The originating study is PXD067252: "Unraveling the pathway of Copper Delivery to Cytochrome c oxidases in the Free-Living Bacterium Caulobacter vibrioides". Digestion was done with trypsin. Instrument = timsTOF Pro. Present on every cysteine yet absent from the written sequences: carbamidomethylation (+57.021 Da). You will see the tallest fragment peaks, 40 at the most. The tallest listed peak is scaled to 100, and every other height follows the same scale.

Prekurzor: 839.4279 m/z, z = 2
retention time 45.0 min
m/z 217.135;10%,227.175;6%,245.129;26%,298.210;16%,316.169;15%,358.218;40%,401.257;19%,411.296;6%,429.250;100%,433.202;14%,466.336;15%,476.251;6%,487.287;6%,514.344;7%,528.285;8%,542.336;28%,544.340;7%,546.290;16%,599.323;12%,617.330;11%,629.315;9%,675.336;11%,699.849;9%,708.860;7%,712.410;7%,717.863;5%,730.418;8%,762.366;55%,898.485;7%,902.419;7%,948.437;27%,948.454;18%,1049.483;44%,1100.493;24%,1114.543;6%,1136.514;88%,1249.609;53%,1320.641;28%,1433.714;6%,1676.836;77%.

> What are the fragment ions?
429.250 b4 | 1136.514 y9 | 762.366 y6 | 1249.609 y10 | 1049.483 y8 | 358.218 b3 | 1320.641 y11 | 542.336 b5 | 948.437 y7 | 245.129 b2 | 401.257 a4 | 298.210 internal LLA | 546.290 y4 | 433.202 y3 | 675.336 y5 | 217.135 a2 | 528.285 y4-H2O | 730.418 b7 | 514.344 a5 | 708.860 y12-NH3 2+ | 898.485 b8-H2O | 712.410 b7-H2O | 411.296 internal LLAL | 227.175 internal LL | 1433.714 y12 | 1114.543 b10-H2O

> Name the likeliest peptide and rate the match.
MLLALSTWSEIEER - very high

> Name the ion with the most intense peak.
m/z: 429.250 | Ion: b4 | Description: the first 4 residues (MLLA), charge 1+

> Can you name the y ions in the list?
y3, y4, y5, y6, y7, y8, y9, y10, y11 and y12.

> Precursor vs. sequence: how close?
Theory gives m/z 839.4295; the error is then -1.9 ppm.